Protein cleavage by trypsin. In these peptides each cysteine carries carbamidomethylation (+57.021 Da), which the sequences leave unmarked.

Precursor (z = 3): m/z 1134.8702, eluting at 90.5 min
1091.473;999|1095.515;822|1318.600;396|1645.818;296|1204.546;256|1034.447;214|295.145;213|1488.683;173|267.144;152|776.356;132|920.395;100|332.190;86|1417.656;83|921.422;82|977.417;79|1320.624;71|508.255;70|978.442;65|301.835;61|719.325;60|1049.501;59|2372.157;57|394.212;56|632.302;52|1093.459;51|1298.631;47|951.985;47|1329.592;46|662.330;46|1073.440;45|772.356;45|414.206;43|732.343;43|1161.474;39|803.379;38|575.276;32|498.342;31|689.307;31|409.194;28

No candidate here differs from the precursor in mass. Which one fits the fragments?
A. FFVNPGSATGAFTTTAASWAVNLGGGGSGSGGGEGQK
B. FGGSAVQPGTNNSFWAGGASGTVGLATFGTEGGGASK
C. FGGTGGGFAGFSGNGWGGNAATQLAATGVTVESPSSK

FFVNPGSATGAFTTTAASWAVNLGGGGSGSGGGEGQK, choice A.

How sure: very strong, 99%
Peak assignments: 332.190 [y3], 575.276 [y6], 632.302 [y7], 719.325 [y8], 776.356 [y9], 920.395 [y11], 977.417 [y12], 1034.447 [y13], 1091.473 [y14], 1204.546 [y15], 1318.600 [y16], 1417.656 [y17], 1488.683 [y18], 295.145 [b2], 394.212 [b3], 508.255 [b4], 662.330 [b6], 1049.501 [b11], 1073.440 [y14-H2O], 1095.515 [y25-NH3²⁺], 732.343 [b7-NH3], 803.379 [b8-NH3]